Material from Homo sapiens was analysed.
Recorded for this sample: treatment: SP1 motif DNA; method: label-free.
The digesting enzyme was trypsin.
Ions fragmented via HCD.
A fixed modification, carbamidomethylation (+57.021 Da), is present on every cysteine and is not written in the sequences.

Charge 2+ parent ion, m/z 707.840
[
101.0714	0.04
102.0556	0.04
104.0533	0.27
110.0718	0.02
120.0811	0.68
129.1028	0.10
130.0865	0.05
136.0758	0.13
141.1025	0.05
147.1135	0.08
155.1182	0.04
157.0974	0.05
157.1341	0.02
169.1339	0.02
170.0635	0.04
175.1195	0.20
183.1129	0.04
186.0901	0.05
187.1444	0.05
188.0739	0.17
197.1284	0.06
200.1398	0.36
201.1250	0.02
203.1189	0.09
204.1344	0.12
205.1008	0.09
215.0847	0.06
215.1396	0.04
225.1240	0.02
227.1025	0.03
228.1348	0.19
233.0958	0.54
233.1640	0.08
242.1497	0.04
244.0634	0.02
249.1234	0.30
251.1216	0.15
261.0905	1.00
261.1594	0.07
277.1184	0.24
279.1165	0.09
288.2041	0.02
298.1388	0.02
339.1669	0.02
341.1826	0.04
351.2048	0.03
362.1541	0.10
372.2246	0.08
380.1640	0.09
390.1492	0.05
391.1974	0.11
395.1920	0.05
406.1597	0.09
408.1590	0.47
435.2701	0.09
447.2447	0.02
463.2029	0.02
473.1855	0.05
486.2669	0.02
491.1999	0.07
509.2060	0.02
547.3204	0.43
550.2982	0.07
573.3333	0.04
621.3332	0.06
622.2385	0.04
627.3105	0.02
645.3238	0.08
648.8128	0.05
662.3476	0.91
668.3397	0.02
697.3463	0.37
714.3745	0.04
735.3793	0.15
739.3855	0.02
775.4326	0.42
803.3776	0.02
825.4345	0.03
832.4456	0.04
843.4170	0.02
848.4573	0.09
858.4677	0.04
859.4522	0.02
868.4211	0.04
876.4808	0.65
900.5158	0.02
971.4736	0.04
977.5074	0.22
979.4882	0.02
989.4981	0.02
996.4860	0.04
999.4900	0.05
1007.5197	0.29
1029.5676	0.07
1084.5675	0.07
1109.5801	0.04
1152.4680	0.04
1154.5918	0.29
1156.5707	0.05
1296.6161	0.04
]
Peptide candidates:
- MEFMTIN[Deamidated]GTTLR (confident)
Theoretical neutral mass: 1413.6632 Da
Explained intensity: 62%
Backbone bonds with an ion: 8 of 11
Protein match: DNA mismatch repair protein Msh3 (MSH3, P20585)
Ion assignments:
  102.0556 immonium E
  104.0533 immonium M
  120.0811 immonium F
  175.1195 y1
  187.1444 int. TI-CO
  197.1284 int. TI-H2O
  215.1396 int. TI
  233.0958 a2
  249.1234 int. EF-CO
  251.1216 int. FM-CO
  261.0905 b2
  277.1184 int. EF
  279.1165 int. FM
  288.2041 y2
  372.2246 y3-NH3
  380.1640 a3
  390.1492 b3-H2O
  408.1590 b3
  509.2060 int. EFMT
  547.3204 y5
  622.2385 b5-H2O
  645.3238 y6-NH3
  662.3476 y6
  775.4326 y7
  858.4677 y8-H2O
  859.4522 y8-NH3
  876.4808 y8
  1007.5197 y9
  1154.5918 y10